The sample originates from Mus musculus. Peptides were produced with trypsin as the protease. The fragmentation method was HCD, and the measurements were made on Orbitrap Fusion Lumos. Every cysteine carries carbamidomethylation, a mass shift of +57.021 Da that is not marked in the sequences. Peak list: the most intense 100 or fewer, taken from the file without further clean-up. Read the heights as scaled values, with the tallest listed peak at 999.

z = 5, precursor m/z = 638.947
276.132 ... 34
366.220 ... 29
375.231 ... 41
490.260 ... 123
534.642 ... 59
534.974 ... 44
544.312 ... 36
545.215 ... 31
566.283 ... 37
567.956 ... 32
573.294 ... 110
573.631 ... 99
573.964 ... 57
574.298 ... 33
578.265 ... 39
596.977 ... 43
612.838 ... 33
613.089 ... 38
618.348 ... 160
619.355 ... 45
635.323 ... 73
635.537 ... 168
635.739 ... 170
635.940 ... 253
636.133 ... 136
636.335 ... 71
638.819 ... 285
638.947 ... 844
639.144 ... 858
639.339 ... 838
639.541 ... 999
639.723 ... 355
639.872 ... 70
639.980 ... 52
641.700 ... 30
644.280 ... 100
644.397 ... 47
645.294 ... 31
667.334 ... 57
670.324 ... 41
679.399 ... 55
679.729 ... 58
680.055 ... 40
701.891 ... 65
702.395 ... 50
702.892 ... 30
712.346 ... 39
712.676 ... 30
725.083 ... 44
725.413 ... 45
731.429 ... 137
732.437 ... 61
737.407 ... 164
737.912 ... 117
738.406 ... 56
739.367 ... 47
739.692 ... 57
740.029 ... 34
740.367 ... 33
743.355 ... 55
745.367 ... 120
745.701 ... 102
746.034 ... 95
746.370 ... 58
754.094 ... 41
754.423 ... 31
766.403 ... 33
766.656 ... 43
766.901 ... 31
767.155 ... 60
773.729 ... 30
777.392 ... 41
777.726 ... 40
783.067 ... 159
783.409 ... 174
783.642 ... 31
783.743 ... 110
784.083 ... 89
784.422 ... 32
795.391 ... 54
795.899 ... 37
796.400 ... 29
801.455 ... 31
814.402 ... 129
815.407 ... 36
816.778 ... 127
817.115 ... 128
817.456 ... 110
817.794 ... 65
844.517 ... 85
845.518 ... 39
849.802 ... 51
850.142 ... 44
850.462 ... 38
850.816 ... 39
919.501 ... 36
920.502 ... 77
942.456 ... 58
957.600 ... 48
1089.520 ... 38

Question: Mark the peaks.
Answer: y_3+ +VTR 375.231; y_4+ +D 490.260; y_5+ +K 618.348; y_6+ +I 731.429; y_6++ 366.220; y_7+ +I 844.517; y_8+ +L 957.600; y_13++ 701.891; y_14++ +A 737.407; y_15++ +K 801.455; y_15+++ 534.642; y_18+++ +AIH 641.700; y_19+++ +L 679.399; y_20+++ +H 725.083; y_21+++ +S 754.094; y_23+++ +TS 816.778; y_24+++ +V 849.802; b_5+ 545.215; b_6+ +V 644.280; b_7+ +V 743.355; b_11++ 578.265; b_13++ +LA 670.324; b_15++ +IH 795.391; b_16+++ +K 573.294; b_17+++ +A 596.977; b_18+++ +D 635.323; b_21+++ +GSS 712.346; b_22+++ +V 745.367; b_23+++ +L 783.067; precursor-NH3^5 635.537; y_15+++ M+1 534.974; b_16+++ M+1 573.631; b_16+++ M+2 573.964; b_16+++ M+3 574.298; y_5+ M+1 619.355; precursor-NH3^5 M+1 635.739; precursor-NH3^5 M+2 635.940; y_19+++ M+1 679.729; y_13++ M+1 702.395; y_13++ M+2 702.892; b_21+++ M+1 712.676; y_20+++ M+1 725.413; y_6+ M+1 732.437; y_14++ M+1 737.912; b_22+++ M+1 745.701; b_22+++ M+2 746.034; b_22+++ M+3 746.370; y_21+++ M+1 754.423; b_15++ M+1 795.899; b_15++ M+2 796.400; y_23+++ M+1 817.115; y_23+++ M+2 817.456; y_23+++ M+3 817.794; y_7+ M+1 845.518; y_24+++ M+1 850.142

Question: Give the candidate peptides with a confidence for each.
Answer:
  KGDDEVVTSSHLAIHKADGSSVLIIKDVTR - firm, 99%
Probably co-isolated: TSFQFTGQSFK, charge 2, m/z 639.31; its peaks: y_6+ 667.334; y_7+ 814.402; y_8+ 942.456; y_9+ 1089.520